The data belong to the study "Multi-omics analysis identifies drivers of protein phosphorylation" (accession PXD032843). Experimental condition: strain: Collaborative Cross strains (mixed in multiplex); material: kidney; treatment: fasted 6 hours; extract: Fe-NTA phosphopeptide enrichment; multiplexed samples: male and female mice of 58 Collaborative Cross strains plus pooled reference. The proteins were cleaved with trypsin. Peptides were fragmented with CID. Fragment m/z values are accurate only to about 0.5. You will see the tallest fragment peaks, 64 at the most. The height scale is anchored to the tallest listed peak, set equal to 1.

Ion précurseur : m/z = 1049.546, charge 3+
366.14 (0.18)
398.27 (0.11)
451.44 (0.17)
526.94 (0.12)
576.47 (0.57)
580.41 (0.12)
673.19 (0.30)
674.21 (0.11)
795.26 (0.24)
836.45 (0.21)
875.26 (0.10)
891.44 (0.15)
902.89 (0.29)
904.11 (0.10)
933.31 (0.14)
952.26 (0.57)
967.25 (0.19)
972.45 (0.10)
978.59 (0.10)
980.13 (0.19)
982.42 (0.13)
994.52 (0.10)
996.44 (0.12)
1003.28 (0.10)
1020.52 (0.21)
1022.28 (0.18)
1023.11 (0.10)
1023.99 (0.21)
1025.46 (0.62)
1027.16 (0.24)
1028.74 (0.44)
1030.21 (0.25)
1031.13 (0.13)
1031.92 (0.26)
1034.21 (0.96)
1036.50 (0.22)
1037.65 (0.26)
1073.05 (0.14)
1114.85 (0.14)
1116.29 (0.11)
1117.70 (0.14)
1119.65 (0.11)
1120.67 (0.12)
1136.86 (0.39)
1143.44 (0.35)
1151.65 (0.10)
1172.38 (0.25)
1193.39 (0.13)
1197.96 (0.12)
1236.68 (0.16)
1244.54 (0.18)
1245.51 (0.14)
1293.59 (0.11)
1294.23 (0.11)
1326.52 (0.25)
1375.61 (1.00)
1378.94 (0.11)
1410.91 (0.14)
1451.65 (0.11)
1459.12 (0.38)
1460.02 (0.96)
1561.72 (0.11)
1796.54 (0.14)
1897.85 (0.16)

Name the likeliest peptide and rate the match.
(tmtpro)-RPVVGAVS(ph)VPELTNVQLQAQDYPAPN (near certain)

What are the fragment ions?
- y4+, 398.27
- y8+, 875.26
- y9+ +Q, 1003.28
- y10+ +L, 1116.29
- y11+ +Q, 1244.54
- y17+, 1897.85
- b12++, 795.26
- b15++ +TNV, 952.26
- b17++ +QL, 1073.05
- b18++ +Q, 1136.86
- b19++ +A, 1172.38
- b21++ +QD, 1293.59
- b22++ +Y, 1375.61
- b8-H3PO4++, 526.94
- b9-H3PO4+, 1151.65
- b16-H3PO4++, 967.25
- b17-H3PO4++, 1023.99
- b14++ or b15-H3PO4++, 902.89
- b22-H3PO4++ or y12-NH3+, 1326.52
- b24++ or b25-H3PO4++, 1459.12
- y11+ isotope, 1245.51

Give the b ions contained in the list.
b12, b15, b17, b18, b19, b21 and b22.

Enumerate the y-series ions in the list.
y4, y8, y9, y10, y11 and y17.